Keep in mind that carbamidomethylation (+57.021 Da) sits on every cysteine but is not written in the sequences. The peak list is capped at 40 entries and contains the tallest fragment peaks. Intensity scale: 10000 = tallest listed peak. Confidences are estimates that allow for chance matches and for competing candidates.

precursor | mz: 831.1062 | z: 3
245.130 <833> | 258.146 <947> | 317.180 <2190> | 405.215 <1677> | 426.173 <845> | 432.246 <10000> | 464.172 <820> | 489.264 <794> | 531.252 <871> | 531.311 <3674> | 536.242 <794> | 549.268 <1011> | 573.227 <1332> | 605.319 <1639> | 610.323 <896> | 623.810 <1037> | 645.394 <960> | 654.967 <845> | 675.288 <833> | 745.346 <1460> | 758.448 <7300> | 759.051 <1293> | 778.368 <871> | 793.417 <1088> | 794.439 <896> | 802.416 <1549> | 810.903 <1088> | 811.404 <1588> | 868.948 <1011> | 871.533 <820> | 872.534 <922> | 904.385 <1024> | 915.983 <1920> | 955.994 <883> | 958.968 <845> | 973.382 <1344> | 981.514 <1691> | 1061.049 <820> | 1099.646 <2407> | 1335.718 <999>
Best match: VISAFSGPADVNSFDLINIVPSTK (90%)
Modified residues: none | Elemental formula: C113H179N27O36 | Calculated monoisotopic mass: 2490.3006 Da | Precursor error: -1.5 ppm | Share of listed intensity explained: 45% | Protein: Phenylalanine-4-hydroxylase (SAMN05444388_11391, A0A1M5UBZ9) | Residues: 461-484 | Organism: Flavobacterium johnsoniae | Precursor neutral mass: 2490.297 Da
Explained peaks: 432.246 is y4+; 531.311 is y5+; 758.448 is y7+; 871.533 is y8+; 1099.646 is y10+; 1061.049 is y20++; 605.319 is b6+; 317.180 is y3-H2O+

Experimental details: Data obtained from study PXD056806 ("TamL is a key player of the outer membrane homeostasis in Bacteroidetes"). Material from Flavobacterium johnsoniae was analysed. Experimental condition: medium: CYE medium. Proteins were digested with trypsin. Note that the instrument was timsTOF Pro.